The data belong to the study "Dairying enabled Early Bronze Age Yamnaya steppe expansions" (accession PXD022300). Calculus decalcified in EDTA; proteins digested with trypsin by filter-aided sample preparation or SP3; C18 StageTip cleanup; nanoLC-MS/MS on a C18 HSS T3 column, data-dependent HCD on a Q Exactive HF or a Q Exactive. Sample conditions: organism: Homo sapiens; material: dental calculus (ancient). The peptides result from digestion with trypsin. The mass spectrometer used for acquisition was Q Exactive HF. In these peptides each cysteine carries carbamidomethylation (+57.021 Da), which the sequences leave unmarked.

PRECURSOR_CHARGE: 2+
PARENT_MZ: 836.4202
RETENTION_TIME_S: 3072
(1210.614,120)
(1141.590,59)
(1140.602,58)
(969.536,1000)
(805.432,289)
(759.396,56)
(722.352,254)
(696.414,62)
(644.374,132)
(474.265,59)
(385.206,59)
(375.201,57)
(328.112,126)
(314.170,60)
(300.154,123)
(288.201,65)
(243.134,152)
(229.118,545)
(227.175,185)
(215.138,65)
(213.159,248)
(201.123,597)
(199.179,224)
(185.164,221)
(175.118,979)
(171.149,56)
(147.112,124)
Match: VVDAM(+15.99)GNPIDGLGEIR, probability 0.99
Formula: C70H118N20O25S
Error: -2.3 ppm
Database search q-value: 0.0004
Neutral mass: 1670.826 Da
Order not fixed by the main ion series: V1-D3, G6-N7, P8-I9, G11-L12, G13-E14
Fragment matches:
mz,ion
171.149,a2
175.118,y1
201.123,internal ID-CO
215.138,internal EI-CO
229.118,internal ID
243.134,internal EI
288.201,y2
300.154,internal LGE
314.170,b3
385.206,b4
474.265,y4
644.374,y6
759.396,y7
969.536,y9
1140.602,y11